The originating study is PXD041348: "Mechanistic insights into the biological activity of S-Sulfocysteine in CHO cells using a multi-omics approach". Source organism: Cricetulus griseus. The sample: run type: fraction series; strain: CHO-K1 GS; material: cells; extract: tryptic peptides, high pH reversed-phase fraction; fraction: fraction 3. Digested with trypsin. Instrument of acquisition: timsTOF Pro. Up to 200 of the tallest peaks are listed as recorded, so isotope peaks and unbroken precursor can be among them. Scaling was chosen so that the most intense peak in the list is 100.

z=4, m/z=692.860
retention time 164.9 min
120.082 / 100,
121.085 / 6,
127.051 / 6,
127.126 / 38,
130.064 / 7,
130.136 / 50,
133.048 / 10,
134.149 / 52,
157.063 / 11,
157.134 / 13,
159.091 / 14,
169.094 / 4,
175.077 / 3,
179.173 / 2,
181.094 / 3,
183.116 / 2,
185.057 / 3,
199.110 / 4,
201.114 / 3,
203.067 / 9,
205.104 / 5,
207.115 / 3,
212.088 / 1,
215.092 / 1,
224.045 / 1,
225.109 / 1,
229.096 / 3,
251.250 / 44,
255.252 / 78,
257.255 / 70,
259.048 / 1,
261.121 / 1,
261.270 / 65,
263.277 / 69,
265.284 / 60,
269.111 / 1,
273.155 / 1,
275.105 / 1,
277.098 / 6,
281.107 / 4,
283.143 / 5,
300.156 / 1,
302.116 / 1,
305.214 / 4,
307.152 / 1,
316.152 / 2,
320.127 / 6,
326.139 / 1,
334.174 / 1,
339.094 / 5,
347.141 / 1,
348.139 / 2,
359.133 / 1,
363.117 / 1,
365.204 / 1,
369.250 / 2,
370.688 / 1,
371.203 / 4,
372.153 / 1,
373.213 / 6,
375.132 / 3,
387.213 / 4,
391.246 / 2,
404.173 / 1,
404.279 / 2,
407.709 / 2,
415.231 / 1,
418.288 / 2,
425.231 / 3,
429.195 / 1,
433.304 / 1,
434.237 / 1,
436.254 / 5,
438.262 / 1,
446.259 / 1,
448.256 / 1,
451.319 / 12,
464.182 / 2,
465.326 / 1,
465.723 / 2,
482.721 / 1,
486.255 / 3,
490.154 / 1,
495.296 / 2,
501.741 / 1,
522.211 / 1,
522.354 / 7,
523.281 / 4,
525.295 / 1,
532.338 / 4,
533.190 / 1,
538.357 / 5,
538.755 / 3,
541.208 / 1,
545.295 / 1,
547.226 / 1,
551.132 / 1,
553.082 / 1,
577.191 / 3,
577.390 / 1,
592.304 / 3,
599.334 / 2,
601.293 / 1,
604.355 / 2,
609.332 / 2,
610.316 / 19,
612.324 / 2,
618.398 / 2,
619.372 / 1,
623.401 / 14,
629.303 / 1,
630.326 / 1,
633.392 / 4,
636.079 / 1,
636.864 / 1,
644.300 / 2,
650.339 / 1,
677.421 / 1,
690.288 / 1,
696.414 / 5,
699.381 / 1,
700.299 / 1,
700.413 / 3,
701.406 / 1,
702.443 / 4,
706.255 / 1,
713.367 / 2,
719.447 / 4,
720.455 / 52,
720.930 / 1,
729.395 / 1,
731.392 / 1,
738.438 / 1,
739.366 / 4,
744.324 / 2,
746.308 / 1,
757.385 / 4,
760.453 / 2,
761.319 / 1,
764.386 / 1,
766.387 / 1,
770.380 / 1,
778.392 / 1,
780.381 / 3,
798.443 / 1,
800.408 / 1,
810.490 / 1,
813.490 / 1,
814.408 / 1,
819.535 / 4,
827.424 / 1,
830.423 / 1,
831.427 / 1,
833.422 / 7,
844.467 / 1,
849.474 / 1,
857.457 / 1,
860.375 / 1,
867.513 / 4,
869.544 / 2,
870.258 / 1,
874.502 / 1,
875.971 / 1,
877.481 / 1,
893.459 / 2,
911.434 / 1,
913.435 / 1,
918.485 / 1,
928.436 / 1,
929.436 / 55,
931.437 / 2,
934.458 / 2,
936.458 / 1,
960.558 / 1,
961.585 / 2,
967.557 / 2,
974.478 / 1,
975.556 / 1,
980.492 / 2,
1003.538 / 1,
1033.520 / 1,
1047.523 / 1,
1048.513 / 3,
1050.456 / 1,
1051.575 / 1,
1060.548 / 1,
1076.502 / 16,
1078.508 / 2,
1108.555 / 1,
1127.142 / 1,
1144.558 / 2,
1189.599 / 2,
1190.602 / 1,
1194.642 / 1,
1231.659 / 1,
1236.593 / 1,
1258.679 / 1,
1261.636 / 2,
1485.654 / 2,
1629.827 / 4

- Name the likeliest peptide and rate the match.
  (tmtpro)-MSSFGDFIALSDVC(cam)DVPTAK(tmtpro), almost certain

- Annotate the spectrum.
  y1 451.32; y2 522.35; y3 623.40; y4 720.46; y5 819.54; b1 436.25; b2 523.28; b3 610.32; b4 757.39; b5 814.41; b6 929.44; b7 1076.50; b8 1189.60; y4-H2O 702.44; b3-H2O 592.30; b4-H2O 739.37; b6-H2O 911.43; a2 495.30; a4 729.40; a7 1048.51; internal LSD 316.15; internal DVC(cam) 375.13; Imm-F 120.08; intact tag 305.21; reporter ion 127.13; reporter ion 130.14; reporter ion 134.15; Imm-F iso1 121.09; b8 iso1 1190.60

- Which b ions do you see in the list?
  b1, b2, b3, b4, b5, b6, b7 and b8.

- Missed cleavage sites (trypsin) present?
  No, none.

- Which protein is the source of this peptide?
  Bifunctional purine biosynthesis protein ATIC (Atic, G3I1V4), residues 312 to 331.